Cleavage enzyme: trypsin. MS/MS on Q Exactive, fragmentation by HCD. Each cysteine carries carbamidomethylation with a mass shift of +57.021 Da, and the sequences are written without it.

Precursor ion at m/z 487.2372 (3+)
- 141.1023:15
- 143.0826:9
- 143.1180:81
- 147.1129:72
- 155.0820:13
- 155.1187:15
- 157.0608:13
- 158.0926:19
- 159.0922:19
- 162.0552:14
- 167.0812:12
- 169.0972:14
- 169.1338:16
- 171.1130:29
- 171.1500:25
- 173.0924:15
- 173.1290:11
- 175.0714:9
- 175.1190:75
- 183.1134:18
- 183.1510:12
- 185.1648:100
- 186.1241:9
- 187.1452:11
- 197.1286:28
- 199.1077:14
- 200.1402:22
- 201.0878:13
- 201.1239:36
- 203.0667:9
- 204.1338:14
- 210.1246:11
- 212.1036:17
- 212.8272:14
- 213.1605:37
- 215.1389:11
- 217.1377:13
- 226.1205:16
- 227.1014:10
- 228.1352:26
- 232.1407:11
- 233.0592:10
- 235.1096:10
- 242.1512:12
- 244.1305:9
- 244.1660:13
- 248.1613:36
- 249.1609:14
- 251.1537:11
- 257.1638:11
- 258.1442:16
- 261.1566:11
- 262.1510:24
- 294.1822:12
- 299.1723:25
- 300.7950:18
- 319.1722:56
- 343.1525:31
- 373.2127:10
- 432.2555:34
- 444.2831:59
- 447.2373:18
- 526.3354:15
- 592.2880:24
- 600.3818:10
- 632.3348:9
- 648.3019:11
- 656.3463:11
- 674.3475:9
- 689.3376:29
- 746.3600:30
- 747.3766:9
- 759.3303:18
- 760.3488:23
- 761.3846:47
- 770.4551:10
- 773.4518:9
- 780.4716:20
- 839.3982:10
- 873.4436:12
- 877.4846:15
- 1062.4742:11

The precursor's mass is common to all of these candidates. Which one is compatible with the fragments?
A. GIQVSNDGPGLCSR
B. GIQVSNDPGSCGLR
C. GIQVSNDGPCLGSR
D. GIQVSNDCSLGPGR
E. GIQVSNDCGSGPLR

The peptide is GIQVSNDGPCLGSR (C). b and y ions matched to peaks: 8 for A, 6 for B, 10 for C, 6 for D and 5 for E.

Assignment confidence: 0.99
Fragment ions: a2 at 143.1180, y1-NH3 at 158.0926, b2 at 171.1130, y1 at 175.1190, internal LGS at 258.1442, y2 at 262.1510, b3 at 299.1723, y3 at 319.1722, y4 at 432.2555, y5 at 592.2880, y6 at 689.3376, y7 at 746.3600, y10 at 1062.4742